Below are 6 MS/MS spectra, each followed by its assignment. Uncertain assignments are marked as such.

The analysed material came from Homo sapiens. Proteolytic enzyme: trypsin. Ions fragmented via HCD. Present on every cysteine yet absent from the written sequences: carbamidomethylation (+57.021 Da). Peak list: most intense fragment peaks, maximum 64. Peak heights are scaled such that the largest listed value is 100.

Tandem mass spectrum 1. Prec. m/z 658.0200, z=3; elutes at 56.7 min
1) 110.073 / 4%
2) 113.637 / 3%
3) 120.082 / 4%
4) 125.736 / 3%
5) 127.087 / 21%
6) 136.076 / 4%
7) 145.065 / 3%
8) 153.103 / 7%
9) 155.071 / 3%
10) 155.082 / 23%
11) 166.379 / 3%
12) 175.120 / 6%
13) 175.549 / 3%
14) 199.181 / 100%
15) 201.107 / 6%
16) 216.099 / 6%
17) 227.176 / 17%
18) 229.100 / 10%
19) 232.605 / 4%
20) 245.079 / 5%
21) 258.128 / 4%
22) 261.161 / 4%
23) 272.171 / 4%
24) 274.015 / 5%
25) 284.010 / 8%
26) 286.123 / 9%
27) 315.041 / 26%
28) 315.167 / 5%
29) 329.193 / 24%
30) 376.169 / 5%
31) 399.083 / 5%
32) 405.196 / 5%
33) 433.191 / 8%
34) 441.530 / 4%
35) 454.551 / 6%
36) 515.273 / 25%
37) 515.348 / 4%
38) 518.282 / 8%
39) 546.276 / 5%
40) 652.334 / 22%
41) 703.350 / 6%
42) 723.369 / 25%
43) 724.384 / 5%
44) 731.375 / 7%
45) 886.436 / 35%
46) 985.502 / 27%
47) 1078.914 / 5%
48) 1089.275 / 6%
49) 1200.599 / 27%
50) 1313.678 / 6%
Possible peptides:
  ILGPMFISQVYAHWGPR - 0.90
Peak annotations:
m/z 110.073: immonium H
m/z 120.082: immonium F
m/z 127.087: GP-CO internal
m/z 136.076: immonium Y
m/z 155.082: GP internal
m/z 175.120: y1
m/z 199.181: a2
m/z 201.107: PM-CO internal
m/z 216.099: SQ internal
m/z 227.176: b2
m/z 229.100: PM internal
m/z 261.161: FI internal
m/z 272.171: y2
m/z 286.123: GPM internal
m/z 315.167: SQV internal
m/z 329.193: y3
m/z 376.169: PMF internal
m/z 433.191: GPMF internal
m/z 515.273: y4
m/z 652.334: y5
m/z 723.369: y6
m/z 886.436: y7
m/z 985.502: y8
m/z 1200.599: y10
m/z 1313.678: y11

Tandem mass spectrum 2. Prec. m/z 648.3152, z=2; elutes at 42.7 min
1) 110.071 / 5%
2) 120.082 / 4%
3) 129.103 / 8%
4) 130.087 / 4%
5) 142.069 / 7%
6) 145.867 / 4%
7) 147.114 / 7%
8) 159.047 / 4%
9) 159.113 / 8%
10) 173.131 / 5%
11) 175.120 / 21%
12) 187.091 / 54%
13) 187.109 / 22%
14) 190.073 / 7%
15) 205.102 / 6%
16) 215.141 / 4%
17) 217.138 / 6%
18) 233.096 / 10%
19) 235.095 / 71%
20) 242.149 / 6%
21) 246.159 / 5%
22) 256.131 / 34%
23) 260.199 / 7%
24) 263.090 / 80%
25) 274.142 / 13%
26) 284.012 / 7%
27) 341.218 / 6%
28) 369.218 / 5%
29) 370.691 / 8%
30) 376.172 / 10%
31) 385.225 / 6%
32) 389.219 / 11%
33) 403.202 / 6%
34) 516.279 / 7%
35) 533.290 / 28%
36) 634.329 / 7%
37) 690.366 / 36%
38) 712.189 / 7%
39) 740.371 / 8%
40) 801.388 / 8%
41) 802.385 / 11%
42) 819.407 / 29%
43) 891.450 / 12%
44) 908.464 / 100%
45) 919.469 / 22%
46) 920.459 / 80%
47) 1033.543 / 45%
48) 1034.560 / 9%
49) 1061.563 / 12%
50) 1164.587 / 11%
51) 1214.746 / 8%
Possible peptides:
  MMITQ(deam)GNMQLK - 0.70
  MMITQGN(deam)MQLK - 0.15
  MMITQGNMQ(deam)LK - 0.10
Localization is not certain.
Peak annotations under the best match:
m/z 129.103: y1-H2O
m/z 130.087: y1-NH3
m/z 147.114: y1
m/z 215.141: IT internal
m/z 235.095: a2
m/z 260.199: y2
m/z 263.090: b2
m/z 376.172: b3
m/z 690.366: y6
m/z 802.385: y7-NH3
m/z 819.407: y7
m/z 920.459: y8
m/z 1033.543: y9
m/z 1164.587: y10

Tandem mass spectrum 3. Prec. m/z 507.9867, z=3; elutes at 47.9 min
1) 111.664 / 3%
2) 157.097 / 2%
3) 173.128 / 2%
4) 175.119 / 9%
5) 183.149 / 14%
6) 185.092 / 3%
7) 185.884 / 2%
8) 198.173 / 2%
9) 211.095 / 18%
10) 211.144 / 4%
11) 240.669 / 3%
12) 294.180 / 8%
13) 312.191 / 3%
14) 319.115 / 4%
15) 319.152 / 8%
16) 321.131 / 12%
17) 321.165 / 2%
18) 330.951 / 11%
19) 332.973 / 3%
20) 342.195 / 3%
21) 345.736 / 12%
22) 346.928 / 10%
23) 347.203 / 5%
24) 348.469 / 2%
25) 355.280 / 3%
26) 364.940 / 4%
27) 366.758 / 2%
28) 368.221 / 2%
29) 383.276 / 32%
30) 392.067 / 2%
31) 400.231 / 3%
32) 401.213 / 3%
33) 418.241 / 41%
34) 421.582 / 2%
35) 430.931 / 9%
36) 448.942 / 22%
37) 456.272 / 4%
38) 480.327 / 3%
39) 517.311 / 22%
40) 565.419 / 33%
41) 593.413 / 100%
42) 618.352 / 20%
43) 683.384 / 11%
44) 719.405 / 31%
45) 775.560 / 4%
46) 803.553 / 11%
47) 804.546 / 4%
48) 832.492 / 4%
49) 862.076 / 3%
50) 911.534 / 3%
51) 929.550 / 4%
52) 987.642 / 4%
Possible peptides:
  RLLPLPLTTVATAR - 0.99
Peak annotations:
m/z 175.119: y1
m/z 183.149: LP-CO internal
m/z 211.144: LP internal
m/z 240.669: b4 2+
m/z 294.180: PLT-H2O internal
m/z 312.191: PLT internal
m/z 345.736: b6 2+
m/z 347.203: y3
m/z 355.280: a3
m/z 383.276: b3
m/z 400.231: y4-H2O
m/z 401.213: y4-NH3
m/z 418.241: y4
m/z 456.272: y9-H2O 2+
m/z 480.327: b4
m/z 517.311: y5
m/z 565.419: a5
m/z 593.413: b5
m/z 618.352: y6
m/z 719.405: y7
m/z 775.560: a7
m/z 803.553: b7
m/z 832.492: y8
m/z 911.534: y9-H2O
m/z 929.550: y9
m/z 987.642: b9-H2O

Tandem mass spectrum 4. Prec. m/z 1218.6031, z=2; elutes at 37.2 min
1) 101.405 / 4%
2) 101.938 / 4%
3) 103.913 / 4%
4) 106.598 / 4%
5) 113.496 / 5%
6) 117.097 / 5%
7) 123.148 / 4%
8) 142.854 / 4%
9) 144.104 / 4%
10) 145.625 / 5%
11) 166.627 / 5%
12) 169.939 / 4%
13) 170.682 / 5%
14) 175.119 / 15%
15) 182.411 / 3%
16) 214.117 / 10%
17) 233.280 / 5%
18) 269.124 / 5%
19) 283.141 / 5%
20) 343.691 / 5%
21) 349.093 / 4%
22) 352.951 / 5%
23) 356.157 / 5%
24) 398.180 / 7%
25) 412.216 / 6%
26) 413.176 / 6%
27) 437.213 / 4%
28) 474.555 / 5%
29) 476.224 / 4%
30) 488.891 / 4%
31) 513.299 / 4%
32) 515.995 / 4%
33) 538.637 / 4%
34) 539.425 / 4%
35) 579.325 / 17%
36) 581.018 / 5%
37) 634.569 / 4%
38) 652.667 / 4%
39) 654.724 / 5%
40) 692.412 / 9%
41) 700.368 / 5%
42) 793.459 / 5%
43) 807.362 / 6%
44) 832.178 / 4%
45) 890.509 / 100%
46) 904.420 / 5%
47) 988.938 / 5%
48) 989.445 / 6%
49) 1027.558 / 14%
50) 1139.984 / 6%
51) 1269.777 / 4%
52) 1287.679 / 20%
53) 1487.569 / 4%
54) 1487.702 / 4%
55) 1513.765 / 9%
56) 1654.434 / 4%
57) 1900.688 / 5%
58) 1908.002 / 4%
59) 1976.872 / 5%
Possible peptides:
  GGVEPAGPGGGSPEPYHPTLGIYAR - 0.90
Peak annotations:
m/z 175.119: y1
m/z 214.117: b3
m/z 269.124: GPGG internal
m/z 283.141: AGPG internal
m/z 356.157: PGGGS internal
m/z 398.180: PYH internal
m/z 437.213: PAGPGG internal
m/z 579.325: y5
m/z 692.412: y6
m/z 793.459: y7
m/z 890.509: y8
m/z 1027.558: y9
m/z 1287.679: y11
m/z 1513.765: y13

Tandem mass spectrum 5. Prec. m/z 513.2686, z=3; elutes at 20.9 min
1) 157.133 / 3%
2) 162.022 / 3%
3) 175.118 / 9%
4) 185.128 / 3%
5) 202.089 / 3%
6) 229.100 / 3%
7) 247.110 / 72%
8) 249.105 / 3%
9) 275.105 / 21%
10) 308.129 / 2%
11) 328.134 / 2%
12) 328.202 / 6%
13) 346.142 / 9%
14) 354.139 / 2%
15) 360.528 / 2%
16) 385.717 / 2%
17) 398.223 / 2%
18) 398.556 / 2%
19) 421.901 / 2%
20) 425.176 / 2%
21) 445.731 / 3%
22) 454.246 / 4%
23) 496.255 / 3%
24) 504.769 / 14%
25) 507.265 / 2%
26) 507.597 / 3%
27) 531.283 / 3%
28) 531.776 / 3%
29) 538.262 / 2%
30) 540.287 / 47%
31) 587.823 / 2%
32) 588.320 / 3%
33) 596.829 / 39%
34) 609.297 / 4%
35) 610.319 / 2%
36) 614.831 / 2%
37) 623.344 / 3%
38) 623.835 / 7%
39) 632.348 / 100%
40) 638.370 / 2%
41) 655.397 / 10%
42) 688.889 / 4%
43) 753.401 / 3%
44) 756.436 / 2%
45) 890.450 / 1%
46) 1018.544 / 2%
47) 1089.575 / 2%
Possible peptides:
  CLALATHDNPLRR with an M+1 precursor - 0.90
Peak annotations:
m/z 157.133: LA-CO internal
m/z 175.118: y1
m/z 185.128: LA internal
m/z 328.202: y5 2+
m/z 354.139: THD internal
m/z 385.717: y6 2+
m/z 398.223: y10 3+
m/z 398.556: y10 3+ iso1
m/z 421.901: y11 3+
m/z 425.176: ATHD internal
m/z 445.731: y7-NH3 2+
m/z 454.246: y7 2+
m/z 496.255: y8-NH3 2+
m/z 504.769: y8 2+
m/z 507.265: prec-NH3 3+
m/z 507.597: prec-NH3 3+ iso1
m/z 531.283: y9-H2O 2+
m/z 531.776: y9-NH3 2+
m/z 540.287: y9 2+
m/z 587.823: y10-H2O 2+
m/z 588.320: y10-NH3 2+
m/z 596.829: y10 2+
m/z 623.344: y11-H2O 2+
m/z 623.835: y11-NH3 2+
m/z 632.348: y11 2+
m/z 638.370: y5-NH3
m/z 655.397: y5
m/z 688.889: y12 2+
m/z 753.401: y6-NH3
m/z 890.450: y7-NH3

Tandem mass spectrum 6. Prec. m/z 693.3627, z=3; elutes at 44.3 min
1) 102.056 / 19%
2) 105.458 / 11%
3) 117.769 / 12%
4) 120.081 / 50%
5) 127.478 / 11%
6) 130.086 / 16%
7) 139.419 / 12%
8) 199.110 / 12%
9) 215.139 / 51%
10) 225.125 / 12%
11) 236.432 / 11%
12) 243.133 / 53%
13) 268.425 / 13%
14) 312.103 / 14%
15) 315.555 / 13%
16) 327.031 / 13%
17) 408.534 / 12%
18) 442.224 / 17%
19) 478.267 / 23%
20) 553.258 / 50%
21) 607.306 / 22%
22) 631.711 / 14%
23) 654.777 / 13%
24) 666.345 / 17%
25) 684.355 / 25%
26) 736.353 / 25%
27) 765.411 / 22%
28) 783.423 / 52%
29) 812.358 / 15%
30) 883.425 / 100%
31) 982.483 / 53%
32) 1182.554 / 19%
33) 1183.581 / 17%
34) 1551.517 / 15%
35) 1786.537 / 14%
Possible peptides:
  ELGGVDLVIEAVFEEMSLK - 0.99
Peak annotations:
m/z 102.056: a1
m/z 120.081: immonium F
m/z 130.086: y1-NH3
m/z 215.139: a2
m/z 225.125: b2-H2O
m/z 243.133: b2
m/z 442.224: y7 2+
m/z 478.267: y4
m/z 553.258: b6-H2O
m/z 607.306: y5
m/z 666.345: b7-H2O
m/z 684.355: b7
m/z 736.353: y6
m/z 765.411: b8-H2O
m/z 783.423: b8
m/z 883.425: y7
m/z 982.483: y8
m/z 1182.554: y10